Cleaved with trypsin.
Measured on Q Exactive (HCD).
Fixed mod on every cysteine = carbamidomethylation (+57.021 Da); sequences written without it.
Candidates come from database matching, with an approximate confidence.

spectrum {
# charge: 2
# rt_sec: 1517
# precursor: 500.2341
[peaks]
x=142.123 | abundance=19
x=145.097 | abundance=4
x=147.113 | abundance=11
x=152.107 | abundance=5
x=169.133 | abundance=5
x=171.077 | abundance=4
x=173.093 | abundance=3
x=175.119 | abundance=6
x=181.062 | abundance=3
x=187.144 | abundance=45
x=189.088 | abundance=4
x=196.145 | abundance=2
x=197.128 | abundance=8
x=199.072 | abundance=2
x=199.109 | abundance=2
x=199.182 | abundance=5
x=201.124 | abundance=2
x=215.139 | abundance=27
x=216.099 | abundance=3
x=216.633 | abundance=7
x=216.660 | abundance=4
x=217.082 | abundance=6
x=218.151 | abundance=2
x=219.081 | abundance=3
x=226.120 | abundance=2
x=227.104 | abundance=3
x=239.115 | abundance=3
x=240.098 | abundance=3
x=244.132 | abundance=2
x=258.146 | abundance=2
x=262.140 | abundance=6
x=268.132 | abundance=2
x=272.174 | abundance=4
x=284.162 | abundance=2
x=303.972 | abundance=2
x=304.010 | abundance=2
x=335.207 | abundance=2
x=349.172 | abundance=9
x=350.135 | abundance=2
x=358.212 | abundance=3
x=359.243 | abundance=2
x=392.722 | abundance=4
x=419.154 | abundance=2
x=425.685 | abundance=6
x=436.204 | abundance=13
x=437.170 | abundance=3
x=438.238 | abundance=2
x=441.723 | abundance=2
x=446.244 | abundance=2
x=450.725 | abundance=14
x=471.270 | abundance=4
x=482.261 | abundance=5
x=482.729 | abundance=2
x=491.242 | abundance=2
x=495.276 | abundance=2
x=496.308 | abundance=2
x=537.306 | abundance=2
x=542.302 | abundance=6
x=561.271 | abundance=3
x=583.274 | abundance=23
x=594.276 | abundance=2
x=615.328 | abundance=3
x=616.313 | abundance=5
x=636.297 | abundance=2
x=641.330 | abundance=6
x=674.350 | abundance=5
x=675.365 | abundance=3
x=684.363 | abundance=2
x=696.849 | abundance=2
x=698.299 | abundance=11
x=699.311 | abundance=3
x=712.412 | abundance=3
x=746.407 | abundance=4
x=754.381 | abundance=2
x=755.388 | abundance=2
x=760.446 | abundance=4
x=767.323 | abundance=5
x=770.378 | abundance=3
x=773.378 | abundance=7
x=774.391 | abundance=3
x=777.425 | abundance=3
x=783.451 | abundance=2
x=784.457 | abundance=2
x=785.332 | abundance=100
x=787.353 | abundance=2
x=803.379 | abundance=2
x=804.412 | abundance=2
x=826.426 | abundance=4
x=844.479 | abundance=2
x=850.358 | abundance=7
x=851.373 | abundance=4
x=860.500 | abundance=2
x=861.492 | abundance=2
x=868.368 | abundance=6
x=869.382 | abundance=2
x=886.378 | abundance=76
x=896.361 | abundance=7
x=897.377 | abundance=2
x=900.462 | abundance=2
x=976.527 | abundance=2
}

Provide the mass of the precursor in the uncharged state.
Evaluating 2 × (m/z − 1.00728) gives 998.454 Da.

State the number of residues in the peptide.
Residue count: 9.

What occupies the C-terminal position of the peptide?
Lysine, symbol K.

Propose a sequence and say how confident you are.
- ITSDFSSDK [very strong]

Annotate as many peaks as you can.
147.113 y1 +K; 262.140 y2 +D; 349.172 y3 +S; 436.204 y4 +S; 583.274 y5 +F; 698.299 y6 +D; 785.332 y7 +S; 886.378 y8 +T; 215.139 b2 +IT; 244.132 y2-H2O; 767.323 y7-H2O; 868.368 y8-H2O; 197.128 b2-H2O; 284.162 b3-H2O; 187.144 a2; 171.077 int(TS-H2O); 189.088 int(TS); 350.135 int(SDF); 437.170 int(SDFS)

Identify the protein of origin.
Nesprin-2 (SYNE2, F1MF78), residues 1144 to 1152.

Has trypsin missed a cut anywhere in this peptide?
Missed cleavages: none.

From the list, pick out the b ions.
b2.

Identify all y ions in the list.
y1, y2, y3, y4, y5, y6, y7 and y8.